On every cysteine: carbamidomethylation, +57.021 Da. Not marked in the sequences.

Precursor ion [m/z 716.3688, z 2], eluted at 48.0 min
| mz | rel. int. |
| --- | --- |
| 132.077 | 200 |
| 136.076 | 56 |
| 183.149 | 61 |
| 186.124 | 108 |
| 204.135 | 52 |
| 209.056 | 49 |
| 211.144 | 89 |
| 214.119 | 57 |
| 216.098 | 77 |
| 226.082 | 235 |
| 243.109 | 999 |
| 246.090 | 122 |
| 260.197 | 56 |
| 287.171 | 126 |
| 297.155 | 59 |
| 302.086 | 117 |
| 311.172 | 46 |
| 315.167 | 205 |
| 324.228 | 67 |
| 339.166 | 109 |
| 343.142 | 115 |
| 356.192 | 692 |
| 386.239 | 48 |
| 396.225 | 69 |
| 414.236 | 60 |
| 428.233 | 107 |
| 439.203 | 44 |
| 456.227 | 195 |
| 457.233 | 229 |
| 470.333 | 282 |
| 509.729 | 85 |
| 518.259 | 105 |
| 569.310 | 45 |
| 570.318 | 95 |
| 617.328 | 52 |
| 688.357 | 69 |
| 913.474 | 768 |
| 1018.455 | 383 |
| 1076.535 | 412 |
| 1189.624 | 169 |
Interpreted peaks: y2 +GK (204.135); y5 +NAE (518.259); y6 +V (617.328); y7 +A (688.357); y9 +PQ (913.474); y9++ (457.233); y10 +Y (1076.535); y11 +I (1189.624); b2 +NQ (243.109); b3 +I (356.192); y2-H2O (186.124); y3-H2O (315.167); b2-NH3 (226.082); b3-NH3 (339.166); internal VN (214.119); internal PQA (297.155); internal PQAV (396.225); Imm-Y (136.076)
Peptide call: NQIYPQAVNAEGK, 90%
Formula: C62H98N18O21
Calculated mass: 1430.7154 Da
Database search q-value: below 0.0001
From protein: Aspartate-semialdehyde dehydrogenase (asd, A0A3S6QPN3)
Residues: 285-297

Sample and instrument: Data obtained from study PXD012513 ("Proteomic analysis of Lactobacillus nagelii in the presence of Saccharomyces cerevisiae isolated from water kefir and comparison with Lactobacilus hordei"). Recorded for this sample: organism: Liquorilactobacillus hordei; strain: TMW 1.1822; material: whole culture cells; treatment: none (single culture); time: 10 hour; medium: water kefir medium. The peptides come from proteins digested with trypsin. How were the spectra acquired? On Q Exactive HF, using HCD.